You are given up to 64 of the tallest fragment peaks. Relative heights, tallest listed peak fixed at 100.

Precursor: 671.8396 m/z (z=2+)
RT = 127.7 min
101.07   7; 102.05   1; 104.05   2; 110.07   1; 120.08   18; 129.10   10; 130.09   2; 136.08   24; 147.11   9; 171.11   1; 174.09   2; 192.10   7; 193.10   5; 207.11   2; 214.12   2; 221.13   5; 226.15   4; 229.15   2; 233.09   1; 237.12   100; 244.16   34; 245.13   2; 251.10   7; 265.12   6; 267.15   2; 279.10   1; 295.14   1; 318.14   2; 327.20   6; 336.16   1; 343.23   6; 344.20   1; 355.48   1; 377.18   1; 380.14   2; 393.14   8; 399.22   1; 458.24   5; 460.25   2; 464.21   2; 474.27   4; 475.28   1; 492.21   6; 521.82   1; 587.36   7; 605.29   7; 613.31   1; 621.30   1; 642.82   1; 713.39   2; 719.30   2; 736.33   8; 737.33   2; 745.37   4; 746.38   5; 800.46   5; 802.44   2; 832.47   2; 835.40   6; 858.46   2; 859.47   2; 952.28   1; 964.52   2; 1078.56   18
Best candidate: TYN(+0.98)YNVLMVPK
Match probability: 0.98
Close rivals: -
Formula: C62H95N13O18S | Mass error: +0.6 ppm | Matched intensity: 70% | Cleavages seen: 8 of 10 | Source protein: Band 3 anion transport protein (SLC4A1, P02730) | Protein positions: 552-562 | Taxon: Homo sapiens | Neutral mass: 1341.665 Da | Residues whose order the peaks leave open: T1-Y2, N5-V6
Fragment matches: 237.12 is a2+ | 244.16 is y2+ | 136.08 is Y immonium | 1078.56 is y9+ | 129.10 is y1-H2O+ | 147.11 is y1+ | 393.14 is internal-N(+0.98)YN | 587.36 is y5+ | 251.10 is internal-YN(+0.98)-CO | 265.12 is b2+ | 343.23 is y3+ | 327.20 is internal-NVL | 492.21 is internal-N(+0.98)YNV | 458.24 is internal-NVLM | 800.46 is y7+ | 474.27 is y4+ | 226.15 is y2-H2O+ | 214.12 is internal-NV | 380.14 is b3+ | 130.09 is y1-NH3+ | 104.05 is M immonium | 245.13 is internal-LM | 279.10 is internal-YN(+0.98) | 344.20 is internal-VLM | 377.18 is internal-YNV

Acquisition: The sample was sourced from Homo sapiens. Conditions of this sample: material: omental adipose tissue; method: label-free, Q Exactive. The protease here was trypsin. The method of fragmentation was HCD.